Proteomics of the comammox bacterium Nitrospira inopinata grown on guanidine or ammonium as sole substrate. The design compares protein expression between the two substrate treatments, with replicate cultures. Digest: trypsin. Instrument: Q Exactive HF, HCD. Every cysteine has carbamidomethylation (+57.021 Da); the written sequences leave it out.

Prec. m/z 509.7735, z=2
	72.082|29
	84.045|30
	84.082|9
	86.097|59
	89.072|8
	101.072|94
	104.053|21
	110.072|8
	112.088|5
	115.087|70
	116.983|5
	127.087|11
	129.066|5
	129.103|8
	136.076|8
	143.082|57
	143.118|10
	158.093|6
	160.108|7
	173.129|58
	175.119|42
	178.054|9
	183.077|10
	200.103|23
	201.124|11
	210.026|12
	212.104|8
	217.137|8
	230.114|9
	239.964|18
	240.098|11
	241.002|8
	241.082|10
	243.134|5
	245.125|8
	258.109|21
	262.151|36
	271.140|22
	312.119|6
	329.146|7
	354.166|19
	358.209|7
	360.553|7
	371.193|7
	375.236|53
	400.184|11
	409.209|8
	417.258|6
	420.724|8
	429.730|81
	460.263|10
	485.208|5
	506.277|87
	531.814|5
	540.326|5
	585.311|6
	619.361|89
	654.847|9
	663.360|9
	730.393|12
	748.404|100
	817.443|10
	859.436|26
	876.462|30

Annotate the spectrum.
175.119 -> y1; 262.151 -> y2; 375.236 -> y3; 506.277 -> y4; 619.361 -> y5; 748.404 -> y6; 876.462 -> y7; 143.082 -> b2; 271.140 -> b3; 400.184 -> b4; 158.093 -> y1-NH3; 245.125 -> y2-NH3; 358.209 -> y3-NH3; 730.393 -> y6-H2O; 859.436 -> y7-NH3; 429.730 -> y7-H2O++; 115.087 -> a2; 173.129 -> LS-CO internal; 200.103 -> AQ internal; 201.124 -> LS internal; 230.114 -> QE-CO internal; 240.098 -> QE-H2O internal; 243.134 -> EL internal; 258.109 -> QE internal; 329.146 -> AQE internal; 371.193 -> QEL internal; 84.045 -> immonium E-H2O; 86.097 -> immonium L/I; 101.072 -> immonium Q; 104.053 -> immonium M; 112.088 -> immonium R-NH3

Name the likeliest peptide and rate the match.
AAQELMLSR (prob. 99%)

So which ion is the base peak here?
Ion: y6. m/z: 748.404. Corresponds to the last 6 residues (ELMLSR), charge 1+.